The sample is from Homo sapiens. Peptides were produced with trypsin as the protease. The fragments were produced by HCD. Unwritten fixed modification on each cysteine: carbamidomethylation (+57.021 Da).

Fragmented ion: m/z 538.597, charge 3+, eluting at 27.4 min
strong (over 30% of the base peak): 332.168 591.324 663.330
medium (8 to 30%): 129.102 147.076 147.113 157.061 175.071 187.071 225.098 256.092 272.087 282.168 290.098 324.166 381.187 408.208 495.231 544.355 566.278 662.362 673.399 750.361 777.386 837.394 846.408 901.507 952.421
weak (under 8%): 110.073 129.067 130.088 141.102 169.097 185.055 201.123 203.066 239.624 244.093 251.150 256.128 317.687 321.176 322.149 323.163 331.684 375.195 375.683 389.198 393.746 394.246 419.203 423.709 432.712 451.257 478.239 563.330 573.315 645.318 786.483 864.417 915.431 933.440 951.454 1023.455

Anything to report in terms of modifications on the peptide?
None to report.

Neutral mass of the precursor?
Subtract 1.00728 from the m/z and multiply the result by 3: 1612.769 Da.

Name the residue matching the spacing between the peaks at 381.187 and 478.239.
Gap of 97.052 observed, consistent with residue mass 97.053 for proline (P).

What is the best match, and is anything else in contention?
{"SHVGPIADSSPASSSSK": "confident, 99%"}

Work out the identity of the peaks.
m/z 663.330: y7
m/z 332.168: y7++
m/z 591.324: b6
m/z 566.278: y6
m/z 225.098: b2
m/z 662.362: b7
m/z 324.166: b3
m/z 777.386: b8
m/z 290.098: internal DSS
m/z 846.408: b9-H2O
m/z 381.187: b4
m/z 750.361: y8
m/z 272.087: internal DSS-H2O
m/z 147.076: internal SS-CO
m/z 187.071: internal AD
m/z 837.394: y9
m/z 129.102: y1-H2O
m/z 175.071: internal SS
m/z 157.061: internal SS-H2O
m/z 952.421: y10
m/z 147.113: y1
m/z 408.208: y4
m/z 563.330: a6
m/z 478.239: b5
m/z 645.318: y7-H2O
m/z 169.097: internal PA
m/z 331.684: b7++
m/z 185.055: internal DS-H2O
m/z 239.624: b5++
m/z 141.102: internal PA-CO
m/z 864.417: b9
m/z 110.073: immonium H
m/z 375.683: y8++
m/z 933.440: b10-H2O
m/z 321.176: y3
m/z 323.163: y7-H2O++
m/z 389.198: b8++
m/z 130.088: y1-NH3
m/z 203.066: internal DS
m/z 1023.455: y11
m/z 256.128: internal SPA
m/z 573.315: b6-H2O
m/z 423.709: b9-H2O++
m/z 432.712: b9++
m/z 951.454: b10
m/z 419.203: y9++

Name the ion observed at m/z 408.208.
m/z 408.208 is identified as y4, representing the last 4 residues (SSSK), charge 1+.

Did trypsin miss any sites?
Missed sites: 0.

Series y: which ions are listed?
y1, y3, y4, y6, y7, y8, y9, y10 and y11.